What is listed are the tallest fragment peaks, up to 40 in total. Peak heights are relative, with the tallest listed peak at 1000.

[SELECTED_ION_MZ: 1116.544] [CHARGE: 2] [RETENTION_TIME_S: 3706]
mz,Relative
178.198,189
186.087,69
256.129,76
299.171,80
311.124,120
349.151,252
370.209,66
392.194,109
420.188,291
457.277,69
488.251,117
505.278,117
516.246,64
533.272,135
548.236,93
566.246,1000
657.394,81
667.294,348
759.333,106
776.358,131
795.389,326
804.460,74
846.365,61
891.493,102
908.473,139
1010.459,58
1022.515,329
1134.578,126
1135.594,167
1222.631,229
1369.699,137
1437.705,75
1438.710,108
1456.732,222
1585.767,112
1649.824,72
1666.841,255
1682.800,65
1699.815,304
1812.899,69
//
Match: YANALNESFSINLKTPGTYE
P(correct): 99%
Other candidates: none
Modifications: none; Backbone bonds with an ion: 14 of 19; Organism: Physcomitrium patens; Neutral mass: 2231.073 Da; Residues the ladder does not order: Y1-N3, P16-T18, Y19-E20
What each peak is: {"y2 +YE": 311.124, "y5 +PGT": 566.246, "y6 +T": 667.294, "y7 +K": 795.389, "y8 +L": 908.473, "y9 +N": 1022.515, "y10 +I": 1135.594, "y11 +S": 1222.631, "y12 +F": 1369.699, "y13 +S": 1456.732, "y14 +E": 1585.767, "y15 +N": 1699.815, "y16 +L": 1812.899, "b3 +YAN": 349.151, "b4 +A": 420.188, "b5 +L": 533.272, "b7 +NE": 776.358, "b9 +SF": 1010.459, "b13": 1437.705, "b15 +KT": 1666.841, "y5-H2O": 548.236, "y13-H2O": 1438.710, "y15-NH3": 1682.800, "b5-NH3": 516.246, "b7-NH3": 759.333, "b8-NH3": 846.365, "b15-NH3": 1649.824, "a4": 392.194, "a5": 505.278, "internal-AN": 186.087, "internal-TPG": 256.129, "internal-NAL": 299.171, "internal-ANAL": 370.209, "internal-NLKT": 457.277}

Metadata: Origin (species): Physcomitrium patens. Enzyme field: none; sample not digested. The instrument in this experiment was Q Exactive HF; ions were fragmented by HCD.